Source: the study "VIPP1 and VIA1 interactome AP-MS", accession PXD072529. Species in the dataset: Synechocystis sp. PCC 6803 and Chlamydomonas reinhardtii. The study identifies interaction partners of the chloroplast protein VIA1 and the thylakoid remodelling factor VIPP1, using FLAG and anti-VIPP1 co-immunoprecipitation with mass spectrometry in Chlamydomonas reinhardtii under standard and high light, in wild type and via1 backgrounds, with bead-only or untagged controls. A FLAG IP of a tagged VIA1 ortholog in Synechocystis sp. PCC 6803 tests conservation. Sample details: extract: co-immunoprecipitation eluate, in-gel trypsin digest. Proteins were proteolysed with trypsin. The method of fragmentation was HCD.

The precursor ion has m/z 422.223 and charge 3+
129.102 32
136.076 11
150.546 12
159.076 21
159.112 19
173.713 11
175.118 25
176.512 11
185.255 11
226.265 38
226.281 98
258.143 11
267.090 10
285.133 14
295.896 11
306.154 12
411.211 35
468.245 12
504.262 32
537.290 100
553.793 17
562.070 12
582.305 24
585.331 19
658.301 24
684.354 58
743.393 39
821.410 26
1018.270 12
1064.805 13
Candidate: TGVSVHFPQHR, probability 0.99
PTMs: none
Monoisotopic mass: 1263.6473 Da
Backbone bonds with an ion: 7 of 10
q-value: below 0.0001
Protein's organism: Chlamydomonas reinhardtii
Residues whose order the peaks leave open: S4-V5, P8-H10
Peak annotations: b2 = 159.076, y1 = 175.118, b3 = 258.143, internal HF = 285.133, y6++ = 411.211, b9-H2O++ = 468.245, y8++ = 504.262, y4 = 537.290, y9++ = 553.793, y10++ = 582.305, y5 = 684.354, y6 = 821.410